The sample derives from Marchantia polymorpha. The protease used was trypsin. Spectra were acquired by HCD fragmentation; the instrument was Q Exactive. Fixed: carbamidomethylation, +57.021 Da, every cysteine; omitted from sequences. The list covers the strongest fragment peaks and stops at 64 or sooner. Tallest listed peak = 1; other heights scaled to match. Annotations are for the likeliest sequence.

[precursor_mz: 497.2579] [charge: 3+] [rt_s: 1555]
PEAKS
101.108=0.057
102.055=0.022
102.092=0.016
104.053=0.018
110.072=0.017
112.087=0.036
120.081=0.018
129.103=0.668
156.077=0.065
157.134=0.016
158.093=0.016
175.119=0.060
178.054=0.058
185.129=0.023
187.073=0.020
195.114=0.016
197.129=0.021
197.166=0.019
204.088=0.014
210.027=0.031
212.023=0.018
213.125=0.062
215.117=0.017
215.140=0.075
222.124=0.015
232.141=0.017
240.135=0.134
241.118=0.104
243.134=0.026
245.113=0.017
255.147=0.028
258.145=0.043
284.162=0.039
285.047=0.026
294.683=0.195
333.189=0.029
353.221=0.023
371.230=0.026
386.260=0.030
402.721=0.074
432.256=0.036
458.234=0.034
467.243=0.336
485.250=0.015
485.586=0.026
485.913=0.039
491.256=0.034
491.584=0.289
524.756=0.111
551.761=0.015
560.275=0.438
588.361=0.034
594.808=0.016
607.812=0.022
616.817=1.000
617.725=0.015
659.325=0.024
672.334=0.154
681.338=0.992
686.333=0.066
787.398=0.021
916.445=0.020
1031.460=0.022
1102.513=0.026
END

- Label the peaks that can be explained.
  175.119 = y(1), 232.141 = y(2), 333.189 = y(3), 432.256 = y(4), 588.361 = y(5), 294.683 = y(5)(2+), 402.721 = y(7)(2+), 467.243 = y(8)(2+), 524.756 = y(9)(2+), 560.275 = y(10)(2+), 616.817 = y(11)(2+), 681.338 = y(12)(2+), 258.145 = b(2), 371.230 = b(3), 686.333 = b(6), 158.093 = y(1)-17, 215.117 = y(2)-17, 916.445 = y(8)-17, 458.234 = y(8)-18(2+), 1102.513 = y(10)-17, 551.761 = y(10)-17(2+), 607.812 = y(11)-18(2+), 672.334 = y(12)-18(2+), 240.135 = b(2)-18, 241.118 = b(2)-17, 353.221 = b(3)-18, 213.125 = b(4)-17(2+), 101.108 = a(1), 491.256 = p-18(3+), 491.584 = p-17(3+), 157.134 = IA-28 internal, 185.129 = IA internal, 187.073 = AD internal, 215.140 = EI-28 internal, 243.134 = EI internal, 102.055 = imm. E, 112.087 = imm. R-17

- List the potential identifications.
  KEIADETDRVTGR
P(correct): 99%

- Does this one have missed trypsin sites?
  2 altogether: after K1 and R9.

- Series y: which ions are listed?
  y1, y2, y3, y4, y5, y7, y8, y9, y10, y11 and y12.